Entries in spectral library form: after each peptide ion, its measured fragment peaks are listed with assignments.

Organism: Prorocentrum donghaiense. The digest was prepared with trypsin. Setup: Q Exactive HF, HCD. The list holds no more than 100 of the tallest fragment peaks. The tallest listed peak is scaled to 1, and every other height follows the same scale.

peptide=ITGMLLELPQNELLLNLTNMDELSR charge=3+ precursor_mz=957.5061
102.05 [0.049] = E immonium,
104.05 [0.096] = M immonium,
115.09 [0.090],
136.08 [0.039],
158.09 [0.043] = y1-NH3,
175.12 [0.208] = y1,
183.11 [0.051],
187.14 [0.116] = a2,
197.13 [0.044] = b2-H2O,
199.18 [0.104] = LL-CO internal,
200.14 [0.090] = LN-CO internal,
215.14 [0.182] = b2,
216.10 [0.036] = TN internal,
226.08 [0.046] = NE-H2O internal,
226.12 [0.299] = PQ internal,
227.17 [0.171] = LL internal,
228.13 [0.248] = LN internal,
243.13 [0.123] = LE internal,
244.09 [0.198] = NE internal,
254.15 [0.177] = b3-H2O,
262.15 [0.208] = y2,
272.16 [0.186] = b3,
290.12 [0.223] = TGM internal,
302.15 [0.100] = GML internal,
304.38 [0.095],
327.20 [0.167],
340.16 [0.307] = PQN internal,
341.22 [0.080] = LLN internal,
356.22 [0.111] = LLE internal,
357.18 [0.129] = NEL internal,
358.17 [0.040],
375.23 [0.181] = y3,
385.19 [0.049] = b4-H2O,
403.20 [0.389] = b4,
415.24 [0.045] = GMLL internal,
441.21 [0.100],
452.18 [0.040],
453.24 [0.089] = LPQN internal,
469.20 [0.563] = PQNE internal,
469.29 [0.041],
471.27 [0.079],
488.29 [0.139] = a5,
498.27 [0.105] = b5-H2O,
504.28 [0.364] = y4,
516.28 [0.372] = b5,
532.24 [0.034],
554.29 [0.121],
565.26 [0.137],
582.29 [0.497] = PQNEL internal,
600.31 [0.034],
611.36 [0.038] = b6-H2O,
619.30 [0.194] = y5,
627.32 [0.130],
629.37 [0.209] = b6,
645.33 [0.250],
667.38 [0.039],
678.34 [0.111],
693.32 [0.081],
695.37 [0.231] = PQNELL internal,
711.33 [0.039],
713.39 [0.037],
730.41 [0.040] = a7,
740.40 [0.155] = b7-H2O,
750.34 [0.217] = y6,
758.41 [0.467] = b7,
780.46 [0.032],
791.43 [0.048],
808.45 [0.150],
824.41 [0.139],
826.47 [0.047],
843.50 [0.038] = a8,
847.36 [0.046] = y7-NH3,
853.48 [0.095] = b8-H2O,
864.39 [0.459] = y7,
871.49 [0.297] = b8,
922.51 [0.063],
923.50 [0.035],
937.50 [0.076],
947.41 [0.039],
965.43 [1.000] = y8,
965.66 [0.034],
1035.58 [0.133],
1060.51 [0.072] = y9-H2O,
1061.50 [0.034],
1078.52 [0.362] = y9,
1096.61 [0.035] = b10,
1097.60 [0.047],
1174.56 [0.068],
1175.54 [0.136] = y10-NH3,
1192.56 [0.744] = y10,
1203.53 [0.039],
1288.62 [0.171] = y11-NH3,
1305.65 [0.483] = y11,
1316.60 [0.042],
1339.68 [0.167] = b12,
1401.72 [0.042],
1418.73 [0.206] = y12,
1420.71 [0.049],
1452.76 [0.092],
1531.80 [0.037] = y13
Reliability: almost certain

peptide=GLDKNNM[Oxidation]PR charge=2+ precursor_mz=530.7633
110.07 [0.021],
113.11 [0.034],
115.11 [0.019],
117.11 [0.024],
119.11 [0.018],
129.09 [0.021],
129.10 [0.651],
136.84 [0.018],
143.12 [1.000] = a2,
171.11 [0.264] = b2,
175.12 [0.080] = y1,
198.12 [0.020],
209.09 [0.035],
220.79 [0.021],
226.12 [0.278],
244.13 [0.223] = DK internal,
247.35 [0.019],
255.14 [0.083] = y2-NH3,
272.17 [0.167] = y2,
304.36 [0.022],
304.40 [0.021],
355.21 [0.076] = y3-CH4SO,
396.23 [0.020] = b4-H2O,
419.21 [0.038] = y3,
469.25 [0.135] = y4-CH4SO,
487.36 [0.044],
498.76 [0.022] = p-CH4SO^2,
533.24 [0.100] = y4,
566.27 [0.031],
583.29 [0.411] = y5-CH4SO,
647.29 [0.341] = y5,
711.39 [0.101] = y6-CH4SO,
775.38 [0.092] = y6,
826.41 [0.254] = y7-CH4SO,
890.41 [0.139] = y7
Reliability: almost certain

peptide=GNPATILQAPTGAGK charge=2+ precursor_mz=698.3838
101.07 [0.216] = Q immonium,
104.05 [0.073],
110.07 [0.176],
115.09 [0.178],
116.07 [0.069],
120.08 [0.488],
127.05 [0.060],
129.09 [0.056],
129.10 [1.000] = y1-H2O,
130.09 [0.362] = y1-NH3,
136.08 [0.339],
141.10 [0.360],
143.08 [0.158],
143.12 [0.064],
147.11 [0.641] = y1,
155.04 [0.052] = b2-NH3,
155.08 [0.074],
157.10 [0.076],
159.09 [0.059],
165.10 [0.048],
169.10 [0.524],
169.13 [0.190],
171.11 [0.060],
172.07 [0.170] = b2,
173.13 [0.150],
175.12 [0.310],
185.09 [0.130],
185.13 [0.153],
186.12 [0.117] = y2-H2O,
187.14 [0.059],
197.13 [0.064],
200.05 [0.158],
201.12 [0.078],
204.13 [0.126] = y2,
214.12 [0.058],
215.14 [0.049],
219.12 [0.065],
221.09 [0.069],
226.12 [0.194],
228.13 [0.073],
240.13 [0.324],
242.15 [0.050],
243.11 [0.055],
244.17 [0.067],
246.18 [0.056],
248.16 [0.054],
251.12 [0.083],
252.10 [0.057] = b3-NH3,
252.13 [0.319] = PAT-H2O internal,
260.20 [0.147],
267.11 [0.049],
269.12 [0.189] = b3,
270.15 [0.319] = PAT internal,
276.13 [0.516],
283.09 [0.070],
299.17 [0.052],
301.10 [0.142],
310.17 [0.266],
311.17 [0.143],
323.13 [0.127] = b4-NH3,
325.15 [0.163],
327.17 [0.054] = APTG internal,
332.19 [0.069] = y4,
340.16 [0.073] = b4,
341.21 [0.054],
343.16 [0.053],
354.12 [0.057],
360.19 [0.059],
365.22 [0.074],
383.23 [0.066] = PATI internal,
389.22 [0.330],
406.17 [0.065],
423.20 [0.050],
423.26 [0.232],
424.18 [0.052] = b5-NH3,
441.21 [0.050] = b5,
512.28 [0.080] = y6-H2O,
519.26 [0.048],
530.29 [0.626] = y6,
536.28 [0.066] = b6-H2O,
583.32 [0.057] = y7-H2O,
585.34 [0.271],
601.33 [0.426] = y7,
609.29 [0.058],
680.41 [0.137],
711.38 [0.051] = y8-H2O,
712.36 [0.167] = y8-NH3,
729.39 [0.190] = y8,
771.39 [0.197],
790.43 [0.123],
833.43 [0.081],
834.43 [0.185],
842.47 [0.525] = y9,
887.46 [0.056],
888.45 [0.058],
923.47 [0.056],
955.55 [0.193] = y10,
988.55 [0.068],
1056.60 [0.271] = y11,
1084.56 [0.182]
Reliability: almost certain

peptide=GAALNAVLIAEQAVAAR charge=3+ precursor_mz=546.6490
101.07 [0.641] = a2,
102.06 [0.357] = E immonium,
108.50 [0.059],
120.08 [0.340],
129.07 [0.633] = b2,
129.10 [0.105],
130.09 [0.064],
143.12 [0.095] = AV-CO internal,
155.08 [0.357],
157.13 [0.138] = AL-CO internal,
158.09 [0.142] = y1-NH3,
159.08 [0.074],
171.11 [0.117] = AV internal,
173.09 [0.120] = AE-CO internal,
175.12 [0.652] = y1,
178.58 [0.072],
185.13 [0.124] = AL internal,
185.16 [0.255],
186.09 [0.097] = NA internal,
187.07 [0.159],
199.18 [0.091],
200.10 [0.617] = b3,
201.09 [0.252] = AE internal,
209.55 [0.067],
229.13 [0.116] = y2-NH3,
240.10 [0.143],
242.15 [0.076] = AVA internal,
246.15 [0.162] = y2,
284.20 [0.084] = AVL internal,
284.94 [0.069],
285.15 [0.263] = NAV internal,
285.24 [0.068],
286.14 [0.082],
297.12 [0.064],
299.17 [0.369] = ALN internal,
304.36 [0.277],
305.84 [0.062],
317.19 [0.513] = y3,
318.19 [0.080],
368.16 [0.076],
370.21 [0.126] = AALN internal,
381.21 [0.067],
382.20 [0.074],
398.24 [0.074] = LNAV internal,
410.20 [0.066] = b5-NH3,
416.26 [0.611] = y4,
470.27 [0.068] = y5-NH3,
481.24 [0.096] = b6-NH3,
487.30 [1.000] = y5,
498.26 [0.084] = b6,
580.31 [0.342] = b7-NH3,
597.34 [0.084] = b7,
598.33 [0.122] = y6-NH3,
615.36 [0.586] = y6,
616.35 [0.112],
710.41 [0.088] = b8,
744.40 [0.429] = y7,
805.50 [0.080] = b9-H2O,
815.44 [0.793] = y8,
928.52 [0.395] = y9,
1024.54 [0.076],
1041.58 [0.271],
1647.54 [0.069]
Reliability: almost certain

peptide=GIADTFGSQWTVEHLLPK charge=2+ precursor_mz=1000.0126
101.07 [0.124] = Q immonium,
104.05 [0.034],
110.07 [0.105] = H immonium,
120.08 [0.303] = F immonium,
129.10 [0.277] = y1-H2O,
130.07 [0.061],
130.09 [0.105] = y1-NH3,
136.08 [0.283],
141.10 [0.070],
143.12 [0.353] = a2,
147.11 [0.238] = y1,
155.08 [0.065],
159.09 [0.382] = W immonium,
169.10 [0.183],
169.13 [0.114],
170.06 [0.034],
171.11 [0.320] = b2,
175.12 [0.182],
182.08 [0.059],
183.08 [0.087],
183.15 [0.060],
185.13 [0.052],
185.16 [0.058],
197.13 [0.155],
200.10 [0.064],
201.09 [0.061],
211.14 [0.067],
217.08 [0.056],
226.12 [0.076],
226.15 [0.124] = y2-H2O,
228.13 [0.068],
240.13 [0.068],
242.15 [0.141] = b3,
244.17 [0.691] = y2,
254.15 [0.051],
258.15 [0.060],
262.12 [0.051],
268.16 [0.151],
272.12 [0.154],
288.12 [0.055] = ADT internal,
297.16 [0.063],
299.17 [0.056],
304.38 [0.063],
313.19 [0.035],
339.20 [0.057],
357.18 [0.087] = b4,
357.25 [0.134] = y3,
376.19 [0.034],
380.19 [0.034] = EHL internal,
396.22 [0.088],
400.23 [0.186],
440.21 [0.058] = b5-H2O,
444.22 [0.099],
458.23 [0.073] = b5,
470.22 [0.076],
473.24 [0.035],
483.23 [0.065],
493.27 [0.036] = EHLL internal,
527.26 [0.035],
528.32 [0.131],
530.26 [0.036],
554.28 [0.034],
580.31 [0.061],
587.30 [0.055],
601.36 [0.066],
603.32 [0.064],
607.39 [0.060] = y5,
638.29 [0.036],
653.33 [0.064],
656.30 [0.122],
674.31 [0.100],
682.34 [0.078],
734.38 [0.067],
736.44 [0.072] = y6,
769.39 [0.074],
776.41 [0.036],
777.41 [0.072],
781.40 [0.133],
787.40 [0.077],
795.41 [0.080],
805.42 [0.062],
879.47 [0.075],
894.48 [0.138],
936.55 [0.100] = y8,
993.55 [0.060],
1038.50 [0.111],
1105.57 [0.034],
1113.54 [1.000],
1122.63 [0.124] = y9,
1151.57 [0.097],
1212.61 [0.265],
1213.59 [0.100],
1325.69 [0.121],
1337.72 [0.062] = y11,
1394.73 [0.154] = y12,
1454.73 [0.061],
1471.78 [0.062],
1472.78 [0.081],
1541.81 [0.084] = y13,
1755.86 [0.036] = b16
Reliability: highly likely